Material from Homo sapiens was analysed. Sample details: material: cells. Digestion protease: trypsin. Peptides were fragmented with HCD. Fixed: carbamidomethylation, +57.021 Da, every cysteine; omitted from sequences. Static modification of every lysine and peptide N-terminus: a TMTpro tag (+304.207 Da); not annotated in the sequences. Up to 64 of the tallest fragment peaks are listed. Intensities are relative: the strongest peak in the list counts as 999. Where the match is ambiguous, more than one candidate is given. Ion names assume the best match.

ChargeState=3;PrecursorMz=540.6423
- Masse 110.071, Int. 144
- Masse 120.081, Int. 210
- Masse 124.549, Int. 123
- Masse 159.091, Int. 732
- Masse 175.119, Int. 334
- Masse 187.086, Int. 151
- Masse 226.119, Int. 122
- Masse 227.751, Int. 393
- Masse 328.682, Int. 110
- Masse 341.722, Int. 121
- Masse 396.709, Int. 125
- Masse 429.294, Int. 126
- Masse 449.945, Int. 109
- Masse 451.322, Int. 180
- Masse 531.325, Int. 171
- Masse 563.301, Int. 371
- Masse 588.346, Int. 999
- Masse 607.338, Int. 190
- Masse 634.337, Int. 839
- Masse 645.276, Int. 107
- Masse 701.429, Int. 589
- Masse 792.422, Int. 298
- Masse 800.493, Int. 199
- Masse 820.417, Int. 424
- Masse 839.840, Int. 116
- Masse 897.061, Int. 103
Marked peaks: 175.12 -> y(1), 531.33 -> y(5), 588.35 -> y(6), 701.43 -> y(7), 800.49 -> y(8), 563.30 -> b(2), 634.34 -> b(3), 820.42 -> b(4), 792.42 -> a(4), 159.09 -> immonium W
Best match: EEAWVIGSVVAR (very strong, 99%)
PTMs: only the fixed ones; Elemental formula: C67[13C]7H119N17[15N]2O21; Monoisotopic mass: 1618.9003 Da; Bonds covered: 7 of 11; Protein match: Trifunctional purine biosynthetic protein adenosine-3 (GART, P22102); Protein positions: 758-769; Taxon: Homo sapiens; Observed mass: 1618.905 Da; Order not shown by the fragments: E1-E2, S8-A11